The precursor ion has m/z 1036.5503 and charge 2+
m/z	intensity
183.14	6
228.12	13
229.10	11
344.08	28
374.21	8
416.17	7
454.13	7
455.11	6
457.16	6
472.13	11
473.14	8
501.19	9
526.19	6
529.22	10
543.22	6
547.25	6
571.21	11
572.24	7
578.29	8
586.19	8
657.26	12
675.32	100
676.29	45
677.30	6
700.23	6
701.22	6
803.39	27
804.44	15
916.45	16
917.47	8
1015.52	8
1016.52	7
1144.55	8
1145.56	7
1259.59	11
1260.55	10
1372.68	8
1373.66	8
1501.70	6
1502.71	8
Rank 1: GAVEDVELDEVLKPGFGGIK [very high]
Chemical formula: C93H150N22O31 | Error: +1.1 ppm | Cleavages seen: 12 of 19 | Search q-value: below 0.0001 | From protein: Nitrogenase iron protein (nifH, O34106) | Location: 65-84 | Neutral mass: 2071.086 Da | Residues whose order the peaks leave open: G1-V3, E4-D5, G15-F16, G17-K20
Fragment annotation: 374.21 = y4+ | 578.29 = y6+ | 675.32 = y7+ | 803.39 = y8+ | 916.45 = y9+ | 1015.52 = y10+ | 1144.55 = y11+ | 1259.59 = y12+ | 1372.68 = y13+ | 1501.70 = y14+ | 228.12 = b3+ | 472.13 = b5+ | 571.21 = b6+ | 700.23 = b7+ | 657.26 = y7-H2O+ | 454.13 = b5-H2O+ | 543.22 = a6+ | 676.29 = y7+ M+1 | 804.44 = y8+ M+1 | 917.47 = y9+ M+1 | 1016.52 = y10+ M+1 | 1260.55 = y12+ M+1

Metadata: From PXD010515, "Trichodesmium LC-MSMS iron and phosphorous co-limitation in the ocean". Taxon: Trichodesmium erythraeum IMS101. The sample: strain: IMS101. Proteins were digested with trypsin. The data come from Orbitrap Fusion. Low-resolution MS/MS; allow 0.5 m/z on fragment masses.